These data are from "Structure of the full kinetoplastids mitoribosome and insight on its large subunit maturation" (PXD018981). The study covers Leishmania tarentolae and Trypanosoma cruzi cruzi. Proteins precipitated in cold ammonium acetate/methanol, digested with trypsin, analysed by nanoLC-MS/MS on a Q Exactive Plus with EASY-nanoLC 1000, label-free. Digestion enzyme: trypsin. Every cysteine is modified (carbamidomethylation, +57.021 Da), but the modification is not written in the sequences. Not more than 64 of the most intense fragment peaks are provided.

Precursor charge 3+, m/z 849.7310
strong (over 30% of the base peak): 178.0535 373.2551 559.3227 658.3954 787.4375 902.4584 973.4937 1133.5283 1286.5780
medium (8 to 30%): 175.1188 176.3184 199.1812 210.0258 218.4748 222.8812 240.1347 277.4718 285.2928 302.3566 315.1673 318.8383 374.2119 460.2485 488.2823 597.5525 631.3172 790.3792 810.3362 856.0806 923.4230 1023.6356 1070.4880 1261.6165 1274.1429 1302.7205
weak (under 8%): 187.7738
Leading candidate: KADNHEDLFSEKCADEVADVVR, 99%
Mods: only the fixed ones
Theoretical neutral mass: 2546.1707 Da
Precursor mass error: +0.2 ppm
Source protein: Uncharacterized protein (LtaPh_1706900, A0A640KEJ8)
Location: 340-361
Observed mass: 2546.171 Da
Order taken from the database: K1-D3, N4-D7, S10-E11
Assigned peaks: {"1133.53": "y(10)", "973.49": "y(9)", "373.26": "y(3)", "902.46": "y(8)", "787.44": "y(7)", "658.40": "y(6)", "559.32": "y(5)", "1286.58": "b(11)", "175.12": "y(1)", "1070.49": "b(9)", "315.17": "b(3)", "923.42": "b(8)", "1261.62": "y(11)", "810.34": "b(7)", "488.28": "y(4)", "631.32": "y(11)(2+)"}